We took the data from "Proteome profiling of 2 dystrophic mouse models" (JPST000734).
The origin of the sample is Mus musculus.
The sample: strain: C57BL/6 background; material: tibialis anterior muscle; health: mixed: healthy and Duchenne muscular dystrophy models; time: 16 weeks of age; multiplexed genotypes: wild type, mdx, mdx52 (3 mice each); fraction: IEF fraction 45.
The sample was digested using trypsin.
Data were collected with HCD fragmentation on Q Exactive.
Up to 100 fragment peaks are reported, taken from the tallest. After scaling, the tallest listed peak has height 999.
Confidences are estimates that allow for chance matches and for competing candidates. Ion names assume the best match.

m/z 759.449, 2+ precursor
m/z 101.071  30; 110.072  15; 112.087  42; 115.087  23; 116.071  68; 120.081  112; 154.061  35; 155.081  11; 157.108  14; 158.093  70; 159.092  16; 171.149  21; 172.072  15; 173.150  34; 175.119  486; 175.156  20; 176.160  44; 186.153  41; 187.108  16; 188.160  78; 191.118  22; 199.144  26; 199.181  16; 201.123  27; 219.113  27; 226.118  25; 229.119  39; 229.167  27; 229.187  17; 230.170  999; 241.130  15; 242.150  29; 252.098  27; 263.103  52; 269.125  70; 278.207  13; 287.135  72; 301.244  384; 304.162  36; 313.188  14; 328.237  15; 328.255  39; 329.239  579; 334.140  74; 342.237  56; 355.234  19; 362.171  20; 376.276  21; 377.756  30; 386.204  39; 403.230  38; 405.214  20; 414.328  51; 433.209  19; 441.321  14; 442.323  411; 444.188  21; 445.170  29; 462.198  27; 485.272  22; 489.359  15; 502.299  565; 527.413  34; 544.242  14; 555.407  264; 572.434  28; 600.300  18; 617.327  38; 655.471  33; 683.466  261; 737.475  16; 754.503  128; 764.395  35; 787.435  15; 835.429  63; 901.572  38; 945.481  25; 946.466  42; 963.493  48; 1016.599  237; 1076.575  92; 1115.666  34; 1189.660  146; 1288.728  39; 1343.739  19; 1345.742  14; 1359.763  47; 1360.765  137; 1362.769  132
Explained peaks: y1 175.119, y2 304.162, y3 403.230, y4 502.299, y5 617.327, y6 764.395, y7 835.429, y8 963.493, y9 1076.575, y10 1189.660, b1 329.239, b2 442.323, b3 555.407, b4 683.466, b5 754.503, b6 901.572, b7 1016.599, b8 1115.666, y1-H2O 157.108, y1-NH3 158.093, y2-NH3 287.135, y3-NH3 386.204, y4-NH3 485.272, y5-NH3 600.300, y8-H2O 945.481, y8-NH3 946.466, b5-NH3 737.475, a1 301.244, a2 414.328, a3 527.413, a4 655.471, internal VV-CO 171.149, internal AF-CO 191.118, internal VV 199.144, internal VE-CO 201.123, internal AF 219.113, internal VE 229.119, internal LQ 242.150, internal FD 263.103, internal LQA 313.188, internal AFD 334.140, internal LLQ 355.234, internal FDV 362.171, internal AFDV 433.209, internal QAFD 462.198, imm. Q 101.071, imm. R-NH3 112.087, imm. F 120.081, intact tag 230.170
Top hit: [TMT6plex]-VLLQAFDVVER (99%)
Mods: a TMT 6/10/11-plex tag on the N-terminus
Formula: C67[13C]4H117N16[15N]O19
Calculated monoisotopic mass: 1516.8816 Da
Share of listed intensity explained: 82%
Backbone bonds with an ion: 10 of 10
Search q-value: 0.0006
Protein match: TGF-beta-activated kinase 1 and MAP3K7-binding protein 1 (Tab1, Q8CF89)
Residues: 105-115
Order not shown by the fragments: none